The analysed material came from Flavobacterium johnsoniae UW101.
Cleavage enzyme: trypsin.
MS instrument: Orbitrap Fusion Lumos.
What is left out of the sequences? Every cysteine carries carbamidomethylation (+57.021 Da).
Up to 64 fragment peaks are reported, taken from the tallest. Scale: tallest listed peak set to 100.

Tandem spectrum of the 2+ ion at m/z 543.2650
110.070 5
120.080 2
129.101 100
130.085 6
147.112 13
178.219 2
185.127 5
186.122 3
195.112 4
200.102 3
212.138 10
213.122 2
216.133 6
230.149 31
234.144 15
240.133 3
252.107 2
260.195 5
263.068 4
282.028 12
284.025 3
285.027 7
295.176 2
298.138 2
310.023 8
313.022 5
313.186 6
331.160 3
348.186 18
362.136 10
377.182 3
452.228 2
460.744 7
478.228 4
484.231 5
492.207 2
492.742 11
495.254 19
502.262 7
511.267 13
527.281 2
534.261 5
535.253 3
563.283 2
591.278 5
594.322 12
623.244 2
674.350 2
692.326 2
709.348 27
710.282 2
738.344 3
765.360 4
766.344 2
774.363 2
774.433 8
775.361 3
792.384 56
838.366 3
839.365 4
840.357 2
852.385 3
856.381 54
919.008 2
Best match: TKM[+15.9949]DVFNSK [confident, 99%]
Chemical formula: C46H76N12O16S; Error: -6.3 ppm; Matched intensity: 81%; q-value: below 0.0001; From protein: Hypothetical lipoprotein (Fjoh_3692, A5FDL1); Position in protein: 35-43; Organism: Flavobacterium johnsoniae; Precursor neutral mass: 1084.515 Da; Residues the ladder does not order: none
Labelled peaks:
* 120.080 = immonium F
* 129.101 = y_1-H2O
* 130.085 = y_1-NH3
* 147.112 = y_1
* 212.138 = b_2-H2O
* 213.122 = b_2-NH3
* 216.133 = y_2-H2O
* 230.149 = b_2
* 234.144 = y_2
* 263.068 = int M[+15.9949]D
* 313.186 = b_3-CH4SO
* 331.160 = y_3-NH3
* 348.186 = y_3
* 362.136 = int M[+15.9949]DV
* 377.182 = b_3
* 460.744 = y_8-CH4SO++
* 478.228 = y_4-NH3
* 484.231 = y_8-NH3++
* 492.207 = b_4
* 492.742 = y_8++
* 495.254 = y_4
* 511.267 = parent-CH4SO++
* 527.281 = b_5-CH4SO
* 534.261 = parent-H2O++
* 563.283 = a_5
* 591.278 = b_5
* 594.322 = y_5
* 674.350 = b_6-CH4SO
* 692.326 = y_6-NH3
* 709.348 = y_6
* 738.344 = b_6
* 792.384 = y_7-CH4SO
* 838.366 = y_7-H2O
* 852.385 = b_7
* 856.381 = y_7